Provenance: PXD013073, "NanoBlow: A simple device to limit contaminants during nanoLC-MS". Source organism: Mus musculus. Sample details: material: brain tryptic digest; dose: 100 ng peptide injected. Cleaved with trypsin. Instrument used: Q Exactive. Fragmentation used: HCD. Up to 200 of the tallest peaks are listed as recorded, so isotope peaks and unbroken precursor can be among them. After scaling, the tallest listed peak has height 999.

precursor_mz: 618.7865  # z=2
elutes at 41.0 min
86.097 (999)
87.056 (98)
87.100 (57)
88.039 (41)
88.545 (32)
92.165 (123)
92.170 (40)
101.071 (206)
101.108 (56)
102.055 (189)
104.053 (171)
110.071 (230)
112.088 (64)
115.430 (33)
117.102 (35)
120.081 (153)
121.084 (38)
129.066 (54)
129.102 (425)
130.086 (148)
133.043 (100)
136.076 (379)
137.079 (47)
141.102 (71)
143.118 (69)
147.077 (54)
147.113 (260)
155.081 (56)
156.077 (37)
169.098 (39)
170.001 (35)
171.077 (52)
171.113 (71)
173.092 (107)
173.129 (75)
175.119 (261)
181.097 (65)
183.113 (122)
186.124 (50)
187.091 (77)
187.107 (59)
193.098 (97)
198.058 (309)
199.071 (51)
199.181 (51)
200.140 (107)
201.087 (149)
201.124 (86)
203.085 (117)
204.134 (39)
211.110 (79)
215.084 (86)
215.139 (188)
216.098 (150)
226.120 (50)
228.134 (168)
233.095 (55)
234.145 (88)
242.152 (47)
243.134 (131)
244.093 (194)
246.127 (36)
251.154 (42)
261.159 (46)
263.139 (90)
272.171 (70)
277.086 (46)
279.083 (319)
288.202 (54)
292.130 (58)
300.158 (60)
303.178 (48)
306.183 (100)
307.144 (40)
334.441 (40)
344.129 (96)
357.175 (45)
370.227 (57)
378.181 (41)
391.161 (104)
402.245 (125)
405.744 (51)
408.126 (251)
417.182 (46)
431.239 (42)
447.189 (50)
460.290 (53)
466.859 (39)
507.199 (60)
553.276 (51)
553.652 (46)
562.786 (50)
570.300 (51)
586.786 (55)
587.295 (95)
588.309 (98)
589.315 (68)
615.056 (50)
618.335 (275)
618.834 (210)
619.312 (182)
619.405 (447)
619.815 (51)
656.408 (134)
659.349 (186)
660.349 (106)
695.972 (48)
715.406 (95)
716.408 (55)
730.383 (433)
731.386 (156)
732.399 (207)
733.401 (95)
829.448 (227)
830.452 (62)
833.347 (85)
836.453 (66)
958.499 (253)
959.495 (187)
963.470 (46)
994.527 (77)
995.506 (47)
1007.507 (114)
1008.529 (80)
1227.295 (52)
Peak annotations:
m/z 88.04: imm. D
m/z 101.07: imm. Q
m/z 102.06: imm. E
m/z 104.05: imm. M
m/z 112.09: imm. R-NH3
m/z 175.12: y1
m/z 215.08: b2-CH4SO
m/z 242.15: VAA internal
m/z 279.08: b2
m/z 300.16: EVA internal
m/z 303.18: y2
m/z 344.13: b3-CH4SO
m/z 357.18: AADV internal
m/z 402.25: y3
m/z 408.13: b3
m/z 447.19: M(ox)EVA internal
m/z 507.20: b4
m/z 553.28: y10^2+
m/z 570.30: y5-H2O
m/z 586.79: precursor-CH4SO^2+
m/z 588.31: y5
m/z 589.32: y5 isotope
m/z 659.35: y6
m/z 660.35: y6 isotope
m/z 730.38: y7
m/z 731.39: y7 isotope
m/z 829.45: y8
m/z 830.45: y8 isotope
m/z 958.50: y9
m/z 959.50: y9 isotope
Top hit: MM(ox)EVAAADVQR (prob. 45%); alternatively M(ox)MEVAAADVQR (prob. 45%)
Protein: Cytosolic non-specific dipeptidase (Cndp2, Q9D1A2)
Protein positions: 44-54
Precursor neutral mass: 1235.558 Da